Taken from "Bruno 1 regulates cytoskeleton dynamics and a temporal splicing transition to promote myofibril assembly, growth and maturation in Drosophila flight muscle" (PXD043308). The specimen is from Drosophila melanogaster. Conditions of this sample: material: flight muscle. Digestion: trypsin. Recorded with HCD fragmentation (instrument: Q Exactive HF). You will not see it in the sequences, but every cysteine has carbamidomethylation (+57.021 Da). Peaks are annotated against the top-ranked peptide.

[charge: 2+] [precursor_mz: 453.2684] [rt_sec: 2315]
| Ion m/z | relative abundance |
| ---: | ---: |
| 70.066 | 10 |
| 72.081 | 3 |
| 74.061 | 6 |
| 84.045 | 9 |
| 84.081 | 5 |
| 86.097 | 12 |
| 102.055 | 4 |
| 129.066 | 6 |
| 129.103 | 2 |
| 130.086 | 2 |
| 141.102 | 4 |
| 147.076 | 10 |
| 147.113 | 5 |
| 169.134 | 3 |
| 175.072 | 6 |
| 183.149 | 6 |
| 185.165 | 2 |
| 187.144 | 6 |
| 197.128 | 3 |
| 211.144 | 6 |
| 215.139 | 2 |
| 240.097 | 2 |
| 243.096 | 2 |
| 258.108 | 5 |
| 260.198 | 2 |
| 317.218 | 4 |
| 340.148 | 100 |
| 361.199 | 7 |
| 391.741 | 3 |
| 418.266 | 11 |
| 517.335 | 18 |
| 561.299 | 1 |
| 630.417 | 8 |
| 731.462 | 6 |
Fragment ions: 72.08 = imm(V); 74.06 = imm(T); 84.08 = imm(K-NH3); 86.10 = imm(L/I); 129.10 = y1-H2O; 130.09 = y1-NH3; 147.08 = a2; 147.11 = y1; 175.07 = b2; 258.11 = b3-H2O; 260.20 = y2; 317.22 = y3; 418.27 = y4; 517.34 = y5; 630.42 = y6; 731.46 = y7
Suggested sequence: SSTLVTGLK
Estimated confidence: 99%
Molecular formula: C39H72N10O14
Bonds covered: 7 of 8
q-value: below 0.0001
Precursor neutral mass: 904.522 Da
Residues the ladder does not order: none